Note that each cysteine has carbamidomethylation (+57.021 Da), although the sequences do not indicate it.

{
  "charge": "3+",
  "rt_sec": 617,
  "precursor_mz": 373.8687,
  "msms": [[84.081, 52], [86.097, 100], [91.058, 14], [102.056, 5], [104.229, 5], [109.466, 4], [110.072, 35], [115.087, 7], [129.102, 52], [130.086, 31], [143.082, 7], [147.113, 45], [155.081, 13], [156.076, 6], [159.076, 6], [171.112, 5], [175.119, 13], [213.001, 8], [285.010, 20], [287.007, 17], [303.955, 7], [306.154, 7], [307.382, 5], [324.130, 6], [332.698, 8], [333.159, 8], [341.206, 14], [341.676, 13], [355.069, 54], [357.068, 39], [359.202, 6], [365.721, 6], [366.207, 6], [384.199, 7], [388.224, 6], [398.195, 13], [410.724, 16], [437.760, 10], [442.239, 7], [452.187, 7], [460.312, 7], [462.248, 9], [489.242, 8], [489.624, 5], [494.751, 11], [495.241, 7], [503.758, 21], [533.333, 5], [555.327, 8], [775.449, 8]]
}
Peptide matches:
#1 IGEHQLTGHK, probability 0.99
Mods: none
Chemical formula: C48H78N16O15
Theoretical neutral mass: 1118.5833 Da
Share of listed intensity explained: 53%
Cleavages seen: 6 of 9
From protein: 5'-AMP-activated protein kinase catalytic subunit alpha-2 (Prkaa2, Q8BRK8)
Position in protein: 32-41
Protein's organism: Mus musculus
Neutral mass: 1118.584 Da
Stretches of unproven order: H4-Q5, T7-H9
Annotation:
L/I immonium 86.10
y1-H2O 129.10
K-NH3 immonium 84.08
y1 147.11
H immonium 110.07
y1-NH3 130.09
y9++ 503.76
y7++ 410.72
y9-H2O++ 494.75
y5 555.33
y4 442.24
internal GEHQ 452.19
y9-NH3++ 495.24
internal GEH 324.13
b2 171.11
E immonium 102.06

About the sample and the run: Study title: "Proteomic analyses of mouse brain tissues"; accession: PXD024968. Sample organism: Mus musculus. Enzyme: trypsin. Fragmentation: HCD; instrument: Q Exactive HF.